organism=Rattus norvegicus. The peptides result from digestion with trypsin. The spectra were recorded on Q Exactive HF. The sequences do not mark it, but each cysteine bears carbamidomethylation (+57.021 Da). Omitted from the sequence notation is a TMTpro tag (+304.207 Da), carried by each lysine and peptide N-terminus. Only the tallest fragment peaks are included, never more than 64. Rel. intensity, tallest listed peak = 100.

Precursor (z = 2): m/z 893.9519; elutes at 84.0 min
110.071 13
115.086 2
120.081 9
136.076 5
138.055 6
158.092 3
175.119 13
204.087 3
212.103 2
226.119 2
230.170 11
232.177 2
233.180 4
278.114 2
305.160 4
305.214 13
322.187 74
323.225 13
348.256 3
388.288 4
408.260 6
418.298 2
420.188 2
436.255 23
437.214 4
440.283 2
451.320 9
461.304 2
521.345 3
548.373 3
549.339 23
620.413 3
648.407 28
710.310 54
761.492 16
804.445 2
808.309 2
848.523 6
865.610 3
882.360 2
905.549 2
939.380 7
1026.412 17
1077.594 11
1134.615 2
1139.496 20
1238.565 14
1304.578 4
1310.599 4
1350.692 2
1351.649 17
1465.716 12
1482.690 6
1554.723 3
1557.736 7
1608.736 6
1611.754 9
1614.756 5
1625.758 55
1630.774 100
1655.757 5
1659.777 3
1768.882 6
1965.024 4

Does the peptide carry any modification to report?
Modifications to report: none.

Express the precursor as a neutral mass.
From (m/z − 1.00728) × 2 we get 1785.889 Da.

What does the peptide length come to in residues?
Residues: 14.

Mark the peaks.
m/z 322.187: y2
m/z 710.310: y6
m/z 648.407: b3
m/z 549.339: b2
m/z 436.255: b1
m/z 1139.496: y11
m/z 1351.649: y13
m/z 1026.412: y10
m/z 761.492: b4
m/z 1238.565: y12
m/z 175.119: y1
m/z 305.214: whole tag
m/z 1465.716: b12
m/z 1077.594: b8
m/z 120.081: imm F
m/z 939.380: y9
m/z 408.260: a1
m/z 848.523: b5
m/z 437.214: y3
m/z 305.160: y2-NH3
m/z 521.345: a2
m/z 620.413: a3
m/z 158.092: y1-NH3
m/z 882.360: y8
m/z 1350.692: b11
m/z 905.549: b6
m/z 808.309: y7-NH3
m/z 420.188: y3-NH3
m/z 1134.615: b9

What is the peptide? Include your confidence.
{"MLVISGGDGSEDFR": "firm, 99%"}

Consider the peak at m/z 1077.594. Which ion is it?
Peak at m/z 1077.594, assigned b8: the first 8 residues (MLVISGGD), charge 1+.

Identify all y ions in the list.
y1, y2, y3, y6, y8, y9, y10, y11, y12 and y13.

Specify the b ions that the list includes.
b1, b2, b3, b4, b5, b6, b8, b9, b11 and b12.

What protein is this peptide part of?
Rho guanine nucleotide exchange factor 17 (Arhgef17, A0A0G2JXT9), residues 2018 to 2031; the same sequence is also encoded elsewhere (other genes: 1).